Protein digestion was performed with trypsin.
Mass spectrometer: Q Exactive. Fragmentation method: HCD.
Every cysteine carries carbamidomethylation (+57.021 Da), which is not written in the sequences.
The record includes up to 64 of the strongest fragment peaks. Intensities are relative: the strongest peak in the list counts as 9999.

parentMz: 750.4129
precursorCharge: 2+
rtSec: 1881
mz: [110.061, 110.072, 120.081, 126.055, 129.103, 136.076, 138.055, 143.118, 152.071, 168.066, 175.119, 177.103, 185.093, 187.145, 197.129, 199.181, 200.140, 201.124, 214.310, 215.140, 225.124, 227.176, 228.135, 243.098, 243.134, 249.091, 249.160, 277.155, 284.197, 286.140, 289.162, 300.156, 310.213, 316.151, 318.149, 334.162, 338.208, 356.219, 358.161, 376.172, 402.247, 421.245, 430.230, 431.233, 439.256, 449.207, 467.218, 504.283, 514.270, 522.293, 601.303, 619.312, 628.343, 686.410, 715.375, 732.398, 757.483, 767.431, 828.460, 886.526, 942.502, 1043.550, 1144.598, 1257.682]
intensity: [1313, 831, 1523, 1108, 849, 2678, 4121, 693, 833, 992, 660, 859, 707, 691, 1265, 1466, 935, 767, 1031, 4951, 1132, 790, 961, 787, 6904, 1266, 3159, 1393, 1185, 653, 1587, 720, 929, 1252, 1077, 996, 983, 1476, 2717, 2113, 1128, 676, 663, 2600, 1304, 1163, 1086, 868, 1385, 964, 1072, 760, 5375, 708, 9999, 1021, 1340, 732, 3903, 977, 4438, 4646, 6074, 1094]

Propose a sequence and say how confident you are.
ELITTNISPEIGGR
Estimated confidence: probable
Not ruled out: none close

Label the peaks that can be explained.
175.119 is y1, 185.093 is internal-SP, 199.181 is internal-LI-CO, 200.140 is internal-NI-CO, 201.124 is internal-IS, 215.140 is a2, 225.124 is b2-H2O, 227.176 is internal-LI, 228.135 is internal-NI, 243.134 is b2, 289.162 is y3, 300.156 is internal-EIG, 338.208 is b3-H2O, 356.219 is b3, 402.247 is y4, 430.230 is internal-ITTN, 439.256 is b4-H2O, 628.343 is y6, 715.375 is y7, 767.431 is b7-H2O, 828.460 is y8, 942.502 is y9, 1043.550 is y10, 1144.598 is y11, 1257.682 is y12

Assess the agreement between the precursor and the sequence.
A theoretical m/z of 750.4068 puts the error at +8.1 ppm.

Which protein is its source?
Transporter (JBJ86_07890, A0A128XDU8), residues 175 to 188 (not unique: other genes encoding it, 4).

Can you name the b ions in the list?
b2 and b3.